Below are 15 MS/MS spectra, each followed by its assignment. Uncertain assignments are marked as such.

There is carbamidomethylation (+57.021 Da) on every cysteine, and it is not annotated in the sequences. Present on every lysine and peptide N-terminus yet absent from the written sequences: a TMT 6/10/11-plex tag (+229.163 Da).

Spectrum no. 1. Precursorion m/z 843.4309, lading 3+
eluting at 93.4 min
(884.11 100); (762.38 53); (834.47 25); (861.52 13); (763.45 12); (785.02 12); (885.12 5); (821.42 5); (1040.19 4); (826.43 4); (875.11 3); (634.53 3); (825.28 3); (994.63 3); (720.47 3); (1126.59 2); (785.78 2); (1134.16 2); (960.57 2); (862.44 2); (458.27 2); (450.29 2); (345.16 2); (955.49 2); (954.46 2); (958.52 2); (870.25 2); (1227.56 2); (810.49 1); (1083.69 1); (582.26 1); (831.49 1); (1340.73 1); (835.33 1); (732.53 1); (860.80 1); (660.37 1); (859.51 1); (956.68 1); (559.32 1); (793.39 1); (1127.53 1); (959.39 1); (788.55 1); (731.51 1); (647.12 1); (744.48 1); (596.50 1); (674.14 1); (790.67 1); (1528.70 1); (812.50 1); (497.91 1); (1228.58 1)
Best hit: HSGSLALVSADGDEVVPSQSTSR
Confidence: fairly high, 90%
Cleavages seen: 8 of 22
Observed mass: 2527.271 Da
Order not shown by the fragments: H1-V8, S9-D11, G12-D13, P17-Q19, S20-T21, S22-R23
Peak assignments: 884.11: b(16)++, 762.38: y(7), 834.47: b(15)++, 861.52: y(8), 763.45: y(7) 13C, 785.02: b(14)++, 1040.19: b(19)++, 875.11: b(16)-H2O++, 634.53: b(11)++, 994.63: b(8), 720.47: b(13)++, 1134.16: b(21)++, 960.57: y(9), 862.44: y(8) 13C

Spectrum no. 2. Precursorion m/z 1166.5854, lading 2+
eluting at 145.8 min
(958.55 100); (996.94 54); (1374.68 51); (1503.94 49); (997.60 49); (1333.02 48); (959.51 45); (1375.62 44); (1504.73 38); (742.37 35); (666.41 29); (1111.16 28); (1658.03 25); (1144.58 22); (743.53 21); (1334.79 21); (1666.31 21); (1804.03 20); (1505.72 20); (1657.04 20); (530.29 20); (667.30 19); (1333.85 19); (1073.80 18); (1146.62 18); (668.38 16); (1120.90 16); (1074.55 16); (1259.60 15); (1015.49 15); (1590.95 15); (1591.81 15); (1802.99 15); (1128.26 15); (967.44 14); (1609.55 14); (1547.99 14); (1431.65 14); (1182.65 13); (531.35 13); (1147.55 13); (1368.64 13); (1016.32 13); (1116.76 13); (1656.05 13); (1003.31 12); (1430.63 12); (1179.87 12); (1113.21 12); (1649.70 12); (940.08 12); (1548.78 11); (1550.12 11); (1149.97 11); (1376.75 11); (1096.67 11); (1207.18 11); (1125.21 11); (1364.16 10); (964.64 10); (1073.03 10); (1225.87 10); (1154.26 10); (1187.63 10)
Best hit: WNPDCLMIDGLVSQLGER
Confidence: fairly high, 90%
Cleavages seen: 7 of 17
Observed mass: 2331.156 Da
Order not shown by the fragments: W1-N2, P3-D4, C5-L6, L11-R18
Peak assignments: 958.55: y(9), 1374.68: b(9), 997.60: b(6)-H2O, 959.51: y(9) 13C, 1375.62: b(9) 13C, 742.37: b(4), 743.53: b(4) 13C, 1804.03: y(16) 13C, 530.29: b(2), 1146.62: b(7), 1259.60: b(8), 1015.49: b(6), 1590.95: y(14), 1591.81: y(14) 13C, 1802.99: y(16), 1431.65: b(10), 1147.55: b(7) 13C

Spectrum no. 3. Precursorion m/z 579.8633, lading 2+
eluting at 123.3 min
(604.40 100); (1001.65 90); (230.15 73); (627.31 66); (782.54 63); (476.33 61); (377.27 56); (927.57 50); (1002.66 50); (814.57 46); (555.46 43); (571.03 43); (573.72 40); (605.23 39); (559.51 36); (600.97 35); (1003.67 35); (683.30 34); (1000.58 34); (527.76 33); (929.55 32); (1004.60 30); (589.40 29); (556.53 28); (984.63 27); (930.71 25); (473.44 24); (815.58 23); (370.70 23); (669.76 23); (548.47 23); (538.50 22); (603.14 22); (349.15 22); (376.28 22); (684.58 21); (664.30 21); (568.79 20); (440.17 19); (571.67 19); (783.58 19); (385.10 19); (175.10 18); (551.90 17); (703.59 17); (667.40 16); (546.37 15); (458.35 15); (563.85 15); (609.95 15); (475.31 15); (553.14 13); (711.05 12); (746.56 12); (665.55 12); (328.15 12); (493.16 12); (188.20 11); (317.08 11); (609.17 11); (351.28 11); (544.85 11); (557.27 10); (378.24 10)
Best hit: FVQPLLGR
Confidence: high, 99%
Cleavages seen: 7 of 7
Observed mass: 1157.712 Da
Order not shown by the fragments: none
Peak assignments: 604.40: b(3), 230.15: y(4)++, 782.54: y(7), 476.33: b(2), 377.27: b(1), 927.57: b(6), 814.57: b(5), 555.46: y(5), 571.03: p-H2O++, 605.23: b(3) 13C, 984.63: b(7), 815.58: b(5) 13C, 783.58: y(7) 13C, 175.10: y(1), 458.35: y(4) or b(2)-H2O, 378.24: b(1) 13C

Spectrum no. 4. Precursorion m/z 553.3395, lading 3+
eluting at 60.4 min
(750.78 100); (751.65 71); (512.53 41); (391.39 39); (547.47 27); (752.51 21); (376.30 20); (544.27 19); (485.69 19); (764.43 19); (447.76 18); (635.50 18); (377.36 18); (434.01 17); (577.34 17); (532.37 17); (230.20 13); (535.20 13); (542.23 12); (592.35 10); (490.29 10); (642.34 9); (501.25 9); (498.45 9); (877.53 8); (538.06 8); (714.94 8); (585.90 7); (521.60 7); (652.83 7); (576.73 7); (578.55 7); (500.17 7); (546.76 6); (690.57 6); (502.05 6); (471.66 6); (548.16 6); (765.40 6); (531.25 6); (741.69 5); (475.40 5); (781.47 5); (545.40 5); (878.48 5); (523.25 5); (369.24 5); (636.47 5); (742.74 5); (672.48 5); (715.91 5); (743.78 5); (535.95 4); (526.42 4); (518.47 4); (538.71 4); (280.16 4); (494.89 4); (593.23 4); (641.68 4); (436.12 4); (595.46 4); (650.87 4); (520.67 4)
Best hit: KGHLECVK
Confidence: high, 99%
Cleavages seen: 5 of 7
Observed mass: 1656.997 Da
Order not shown by the fragments: K1-H3
Peak assignments: 512.53: b(5)++, 391.39: b(3)++, 547.47: p-H2O+++, 376.30: y(1), 764.43: y(4), 447.76: b(4)++, 635.50: y(3), 592.35: b(6)++, 642.34: b(7)++, 877.53: y(5), 765.40: y(4) 13C, 475.40: y(2), 781.47: b(3), 878.48: y(5) 13C, 636.47: y(3) 13C

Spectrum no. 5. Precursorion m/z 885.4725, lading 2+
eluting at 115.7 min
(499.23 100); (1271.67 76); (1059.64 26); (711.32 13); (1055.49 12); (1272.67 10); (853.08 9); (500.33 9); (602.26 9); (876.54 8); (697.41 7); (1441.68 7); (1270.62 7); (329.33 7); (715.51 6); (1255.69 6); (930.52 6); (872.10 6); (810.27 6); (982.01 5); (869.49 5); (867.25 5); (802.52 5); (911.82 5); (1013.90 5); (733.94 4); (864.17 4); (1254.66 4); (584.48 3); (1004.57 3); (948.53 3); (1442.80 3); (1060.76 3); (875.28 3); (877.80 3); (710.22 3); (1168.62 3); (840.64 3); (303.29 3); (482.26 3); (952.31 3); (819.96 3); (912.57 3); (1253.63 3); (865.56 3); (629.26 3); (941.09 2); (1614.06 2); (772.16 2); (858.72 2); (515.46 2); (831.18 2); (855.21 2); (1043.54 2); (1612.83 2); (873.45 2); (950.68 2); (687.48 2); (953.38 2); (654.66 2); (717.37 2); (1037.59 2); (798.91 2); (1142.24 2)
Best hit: VWSISQEPDPVQR
Confidence: high, 99%
Cleavages seen: 9 of 12
Observed mass: 1768.930 Da
Order not shown by the fragments: P8-D9, P10-V11, Q12-R13
Peak assignments: 499.23: y(4), 1271.67: b(9), 1059.64: b(7), 711.32: y(6), 1055.49: y(9), 1272.67: b(9) 13C, 500.33: y(4) 13C, 602.26: b(3), 876.54: p-H2O++, 697.41: b(4)-H2O, 1441.68: y(12), 329.33: b(1), 715.51: b(4), 1255.69: y(11), 930.52: b(6), 802.52: b(5), 1254.66: b(9)-NH3, 584.48: b(3)-H2O, 1442.80: y(12) 13C, 1060.76: b(7) 13C, 1168.62: y(10), 303.29: y(2), 482.26: y(4)-NH3, 1253.63: b(9)-H2O, 515.46: b(2), 687.48: a(4), 1037.59: y(9)-H2O

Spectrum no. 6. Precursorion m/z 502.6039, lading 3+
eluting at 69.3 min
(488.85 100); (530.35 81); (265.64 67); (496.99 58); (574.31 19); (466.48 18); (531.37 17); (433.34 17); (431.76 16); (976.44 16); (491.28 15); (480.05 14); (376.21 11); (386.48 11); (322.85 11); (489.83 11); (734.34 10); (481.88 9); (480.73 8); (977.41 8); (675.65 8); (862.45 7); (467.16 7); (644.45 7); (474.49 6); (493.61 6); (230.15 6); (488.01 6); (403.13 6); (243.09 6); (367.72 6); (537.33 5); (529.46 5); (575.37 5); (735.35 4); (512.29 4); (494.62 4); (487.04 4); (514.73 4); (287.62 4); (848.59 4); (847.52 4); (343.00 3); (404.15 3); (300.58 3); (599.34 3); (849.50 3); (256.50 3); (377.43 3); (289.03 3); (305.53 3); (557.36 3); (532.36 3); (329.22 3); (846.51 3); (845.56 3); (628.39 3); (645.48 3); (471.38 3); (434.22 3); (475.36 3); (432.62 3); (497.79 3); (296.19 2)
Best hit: CIACQNPGK
Confidence: high, 99%
Cleavages seen: 6 of 8
Observed mass: 1504.790 Da
Order not shown by the fragments: C1-A3
Peak assignments: 488.85: b(6)++, 530.35: y(3), 265.64: y(3)++, 496.99: p-H2O+++, 574.31: b(3), 531.37: y(3) 13C, 433.34: y(2), 431.76: b(5)++, 976.44: b(6), 376.21: y(1), 386.48: y(5)++, 322.85: y(4)++, 734.34: b(4), 977.41: b(6) 13C, 862.45: b(5), 644.45: y(4), 367.72: b(4)++, 537.33: b(7)++, 575.37: b(3) 13C, 735.35: b(4) 13C, 512.29: y(3)-H2O, 645.48: y(4) 13C, 434.22: y(2) 13C

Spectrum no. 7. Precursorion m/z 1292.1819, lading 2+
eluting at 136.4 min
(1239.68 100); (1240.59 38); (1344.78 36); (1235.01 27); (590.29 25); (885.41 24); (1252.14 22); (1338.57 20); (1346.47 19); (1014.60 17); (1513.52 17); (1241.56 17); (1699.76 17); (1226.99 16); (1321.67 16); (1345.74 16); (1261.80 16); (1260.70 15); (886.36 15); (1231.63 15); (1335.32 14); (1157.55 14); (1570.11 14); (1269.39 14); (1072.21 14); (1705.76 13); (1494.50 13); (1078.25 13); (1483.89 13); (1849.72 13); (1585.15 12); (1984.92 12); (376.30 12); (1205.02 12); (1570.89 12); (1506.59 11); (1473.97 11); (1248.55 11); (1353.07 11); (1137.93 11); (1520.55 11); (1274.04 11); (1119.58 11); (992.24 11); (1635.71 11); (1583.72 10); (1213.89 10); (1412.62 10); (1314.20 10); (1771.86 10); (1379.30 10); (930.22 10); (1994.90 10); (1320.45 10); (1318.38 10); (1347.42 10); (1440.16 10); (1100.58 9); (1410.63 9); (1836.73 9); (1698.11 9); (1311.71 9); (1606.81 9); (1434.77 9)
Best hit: QIEGLDQSMLPQYCTTIK
Confidence: high, 99%
Cleavages seen: 7 of 17
Observed mass: 2582.349 Da
Order not shown by the fragments: Q1-D6, Q7-S8, P11-Q12, Y13-T15, T16-I17
Peak assignments: 1239.68: y(8), 1240.59: y(8) 13C, 1344.78: b(10), 590.29: y(3), 885.41: b(6), 1014.60: y(6), 1345.74: b(10) 13C, 886.36: b(6) 13C, 1231.63: b(9), 1483.89: y(10), 376.30: y(1), 1100.58: b(8)

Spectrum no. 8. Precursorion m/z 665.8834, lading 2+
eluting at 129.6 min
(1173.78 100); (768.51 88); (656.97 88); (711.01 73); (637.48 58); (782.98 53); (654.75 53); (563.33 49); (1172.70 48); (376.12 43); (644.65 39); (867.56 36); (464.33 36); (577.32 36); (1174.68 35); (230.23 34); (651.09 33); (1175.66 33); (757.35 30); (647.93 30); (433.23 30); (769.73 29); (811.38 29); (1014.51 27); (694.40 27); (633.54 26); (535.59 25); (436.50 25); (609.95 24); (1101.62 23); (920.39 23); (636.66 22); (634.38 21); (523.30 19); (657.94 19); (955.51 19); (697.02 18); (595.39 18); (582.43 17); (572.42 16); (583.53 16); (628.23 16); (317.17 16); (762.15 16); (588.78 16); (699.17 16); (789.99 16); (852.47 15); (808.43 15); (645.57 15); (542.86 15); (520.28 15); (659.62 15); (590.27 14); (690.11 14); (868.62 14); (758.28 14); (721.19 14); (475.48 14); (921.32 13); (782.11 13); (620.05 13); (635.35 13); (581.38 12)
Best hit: SFVMNFK
Confidence: high, 99%
Cleavages seen: 6 of 6
Observed mass: 1329.752 Da
Order not shown by the fragments: none
Peak assignments: 768.51: y(4), 656.97: p-H2O++, 637.48: y(3), 563.33: b(3), 867.56: y(5), 464.33: b(2), 1014.51: y(6), 694.40: b(4), 523.30: y(2), 955.51: b(6), 317.17: b(1), 808.43: b(5), 868.62: y(5) 13C

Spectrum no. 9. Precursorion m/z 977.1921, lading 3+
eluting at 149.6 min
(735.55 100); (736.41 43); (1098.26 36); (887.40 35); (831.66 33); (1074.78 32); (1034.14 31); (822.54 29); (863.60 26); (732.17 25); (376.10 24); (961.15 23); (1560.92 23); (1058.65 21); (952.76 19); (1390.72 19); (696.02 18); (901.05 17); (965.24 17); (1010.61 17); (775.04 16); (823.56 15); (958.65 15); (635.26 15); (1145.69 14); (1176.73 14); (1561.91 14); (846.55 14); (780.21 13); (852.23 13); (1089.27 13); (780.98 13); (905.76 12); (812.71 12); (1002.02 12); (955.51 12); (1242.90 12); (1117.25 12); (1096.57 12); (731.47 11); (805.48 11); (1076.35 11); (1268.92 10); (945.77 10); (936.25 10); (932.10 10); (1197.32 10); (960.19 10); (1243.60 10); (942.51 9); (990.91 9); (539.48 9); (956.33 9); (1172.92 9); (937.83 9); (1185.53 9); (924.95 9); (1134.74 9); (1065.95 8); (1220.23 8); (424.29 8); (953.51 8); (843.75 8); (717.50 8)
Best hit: METQADLVSQEPQALLDSALPSK
Confidence: fairly high, 85%
Cleavages seen: 9 of 22
Observed mass: 2928.554 Da
Order not shown by the fragments: M1-S9, Q10-E11, L16-D17, S18-L20, P21-S22
Peak assignments: 887.40: b(6)-H2O, 831.66: y(6), 863.60: y(14)++, 376.10: y(1), 1176.73: b(20)-H2O++ or a(9), 780.21: b(12)++, 731.47: b(11)++, 936.25: b(15)++, 1243.60: y(10), 1172.92: y(9), 1185.53: b(20)++

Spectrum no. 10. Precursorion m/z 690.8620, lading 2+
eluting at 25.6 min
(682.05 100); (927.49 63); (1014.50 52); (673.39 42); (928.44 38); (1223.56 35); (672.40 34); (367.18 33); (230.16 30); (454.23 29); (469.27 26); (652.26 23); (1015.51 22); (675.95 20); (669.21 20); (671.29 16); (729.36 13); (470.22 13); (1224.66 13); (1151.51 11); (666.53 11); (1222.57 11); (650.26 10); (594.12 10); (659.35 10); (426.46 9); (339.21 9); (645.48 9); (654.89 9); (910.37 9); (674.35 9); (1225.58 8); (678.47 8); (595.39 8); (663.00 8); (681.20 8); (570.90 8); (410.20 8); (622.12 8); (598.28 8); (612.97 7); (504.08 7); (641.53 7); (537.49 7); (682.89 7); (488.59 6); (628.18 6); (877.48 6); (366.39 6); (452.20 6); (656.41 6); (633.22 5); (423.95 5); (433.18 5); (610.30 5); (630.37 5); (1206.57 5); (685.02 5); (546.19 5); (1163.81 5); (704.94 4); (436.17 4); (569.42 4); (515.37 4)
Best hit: HSPTPQQSNR
Confidence: high, 99%
Cleavages seen: 5 of 9
Observed mass: 1379.709 Da
Order not shown by the fragments: P3-T4, P5-Q6, Q7-N9
Peak assignments: 682.05: p-H2O++, 927.49: y(8), 1014.50: y(9), 928.44: y(8) 13C, 367.18: b(1), 454.23: b(2), 652.26: b(4), 1015.51: y(9) 13C, 729.36: y(6), 339.21: a(1), 910.37: y(8)-NH3, 877.48: b(6), 1206.57: b(9), 436.17: b(2)-H2O

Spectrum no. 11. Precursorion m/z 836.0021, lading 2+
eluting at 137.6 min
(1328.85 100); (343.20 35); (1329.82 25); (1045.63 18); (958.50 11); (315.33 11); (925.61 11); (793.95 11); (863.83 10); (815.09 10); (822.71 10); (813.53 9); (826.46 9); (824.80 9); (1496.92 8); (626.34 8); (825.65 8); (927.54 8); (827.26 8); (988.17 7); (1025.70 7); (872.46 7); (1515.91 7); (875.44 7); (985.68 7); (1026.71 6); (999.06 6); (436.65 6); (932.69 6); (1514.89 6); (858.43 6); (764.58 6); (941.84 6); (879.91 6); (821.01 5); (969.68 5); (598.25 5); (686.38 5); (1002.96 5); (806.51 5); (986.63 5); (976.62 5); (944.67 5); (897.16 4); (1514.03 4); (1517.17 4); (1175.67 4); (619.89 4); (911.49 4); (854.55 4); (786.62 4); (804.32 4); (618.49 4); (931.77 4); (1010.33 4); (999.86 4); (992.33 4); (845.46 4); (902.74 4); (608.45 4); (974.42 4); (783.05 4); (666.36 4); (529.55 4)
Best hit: LPSVSIVSNGSLIR
Confidence: fairly high, 90%
Cleavages seen: 6 of 13
Observed mass: 1669.990 Da
Order not shown by the fragments: P2-V4, S8-I13
Peak assignments: 1328.85: y(13), 343.20: b(1), 1329.82: y(13) 13C, 1045.63: y(10), 958.50: y(9), 315.33: a(1), 925.61: b(7), 826.46: b(6), 1496.92: b(13), 626.34: b(4), 845.46: y(8), 608.45: b(4)-H2O

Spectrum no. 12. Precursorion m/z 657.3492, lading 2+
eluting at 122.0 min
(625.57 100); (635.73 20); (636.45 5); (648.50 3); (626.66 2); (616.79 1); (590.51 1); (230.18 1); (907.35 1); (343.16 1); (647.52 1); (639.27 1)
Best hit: LLGM[Oxidation]SFMNR
Confidence: low, 45%
Runners-up: LLGMSFM[Oxidation]NR - very low, 15%
The doubt is over which residue is modified.
Observed mass: 1312.684 Da
Peak assignments for the leading candidate: 636.45: y(5)-H2O, 648.50: p-H2O++

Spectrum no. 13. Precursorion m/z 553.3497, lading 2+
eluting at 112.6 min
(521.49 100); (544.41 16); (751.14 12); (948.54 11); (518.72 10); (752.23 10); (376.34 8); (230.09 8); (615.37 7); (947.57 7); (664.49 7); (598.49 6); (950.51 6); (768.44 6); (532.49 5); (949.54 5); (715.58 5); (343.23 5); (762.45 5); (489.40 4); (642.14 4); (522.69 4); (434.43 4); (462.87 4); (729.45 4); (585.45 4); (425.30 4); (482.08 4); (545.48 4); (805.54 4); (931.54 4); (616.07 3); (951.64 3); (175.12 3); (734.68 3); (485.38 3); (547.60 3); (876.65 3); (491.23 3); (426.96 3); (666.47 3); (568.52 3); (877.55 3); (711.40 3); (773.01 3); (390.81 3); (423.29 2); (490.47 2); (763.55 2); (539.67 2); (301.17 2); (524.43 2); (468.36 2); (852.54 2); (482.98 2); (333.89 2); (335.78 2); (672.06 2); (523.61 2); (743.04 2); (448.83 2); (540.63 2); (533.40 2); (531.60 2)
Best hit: AAIILGYR
Confidence: fairly high, 90%
Cleavages seen: 6 of 7
Observed mass: 1104.685 Da
Order not shown by the fragments: A2-I3
Peak assignments: 544.41: p-H2O++, 598.49: b(4), 768.44: b(6), 805.54: y(7), 931.54: b(7), 175.12: y(1), 485.38: b(3), 491.23: y(4)-NH3, 711.40: b(5), 301.17: b(1)

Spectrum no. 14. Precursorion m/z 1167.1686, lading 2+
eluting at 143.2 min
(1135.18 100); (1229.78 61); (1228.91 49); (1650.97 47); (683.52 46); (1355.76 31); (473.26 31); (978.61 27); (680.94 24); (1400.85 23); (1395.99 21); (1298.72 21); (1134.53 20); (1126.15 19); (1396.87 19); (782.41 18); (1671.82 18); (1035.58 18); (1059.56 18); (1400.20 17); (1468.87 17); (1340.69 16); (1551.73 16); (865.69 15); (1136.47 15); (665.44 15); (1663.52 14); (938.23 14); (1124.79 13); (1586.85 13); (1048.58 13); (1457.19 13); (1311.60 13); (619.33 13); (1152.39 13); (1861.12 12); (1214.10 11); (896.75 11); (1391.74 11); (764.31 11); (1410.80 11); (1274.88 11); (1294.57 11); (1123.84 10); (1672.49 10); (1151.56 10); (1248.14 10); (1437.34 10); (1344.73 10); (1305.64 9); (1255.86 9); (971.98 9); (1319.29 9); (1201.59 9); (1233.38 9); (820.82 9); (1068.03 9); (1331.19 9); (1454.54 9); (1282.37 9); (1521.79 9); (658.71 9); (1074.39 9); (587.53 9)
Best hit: LFEM[Oxidation]VLGPAAYNVPLPK
Confidence: high, 99%
Cleavages seen: 10 of 16
Observed mass: 2332.323 Da
Order not shown by the fragments: L1-E3, M4-V5, P14-L15, P16-K17
Peak assignments: 1650.97: b(13), 683.52: y(4), 1355.76: y(11), 473.26: y(2), 978.61: b(6), 1298.72: y(10), 782.41: y(5), 1035.58: b(7), 1059.56: y(7), 1468.87: y(12), 1551.73: b(12), 865.69: b(5), 665.44: y(4)-H2O, 619.33: b(3), 1861.12: b(15), 896.75: y(6), 1274.88: b(10), 1201.59: y(9)

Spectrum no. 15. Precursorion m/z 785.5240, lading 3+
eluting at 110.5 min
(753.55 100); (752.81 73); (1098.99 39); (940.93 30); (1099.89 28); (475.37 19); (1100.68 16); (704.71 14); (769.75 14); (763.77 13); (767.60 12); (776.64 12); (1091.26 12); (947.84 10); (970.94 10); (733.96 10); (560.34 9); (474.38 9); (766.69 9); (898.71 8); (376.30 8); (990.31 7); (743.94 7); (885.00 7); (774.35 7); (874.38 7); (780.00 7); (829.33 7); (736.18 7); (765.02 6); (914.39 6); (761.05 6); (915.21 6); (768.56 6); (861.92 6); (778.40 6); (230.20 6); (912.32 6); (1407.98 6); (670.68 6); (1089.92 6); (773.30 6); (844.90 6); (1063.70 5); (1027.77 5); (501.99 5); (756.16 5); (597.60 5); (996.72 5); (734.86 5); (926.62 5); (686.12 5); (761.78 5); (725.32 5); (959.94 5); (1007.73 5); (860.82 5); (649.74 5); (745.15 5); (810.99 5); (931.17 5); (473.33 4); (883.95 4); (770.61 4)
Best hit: AIIKPVIVDKDVK
Confidence: high, 99%
Cleavages seen: 6 of 12
Observed mass: 2353.550 Da
Order not shown by the fragments: I2-K4, P5-I7, V8-D9, K10-D11
Peak assignments: 940.93: b(11)++, 475.37: y(2), 704.71: b(9)++, 947.84: y(4), 474.38: y(4)++, 376.30: y(1), 990.31: b(12)++, 736.18: y(9)++, 1407.98: b(9), 1027.77: y(12)++, 597.60: b(7)++

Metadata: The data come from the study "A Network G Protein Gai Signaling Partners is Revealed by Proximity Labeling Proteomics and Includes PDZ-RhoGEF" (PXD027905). The analysed material came from Homo sapiens. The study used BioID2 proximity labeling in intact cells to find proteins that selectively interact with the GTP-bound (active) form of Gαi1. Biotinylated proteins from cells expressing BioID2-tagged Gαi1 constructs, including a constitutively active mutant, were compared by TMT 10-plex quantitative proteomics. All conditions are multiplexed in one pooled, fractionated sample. Protease used: trypsin. The mass spectrometer used was Orbitrap Fusion, with CID as the fragmentation method. Fragment tolerance: 0.5 m/z.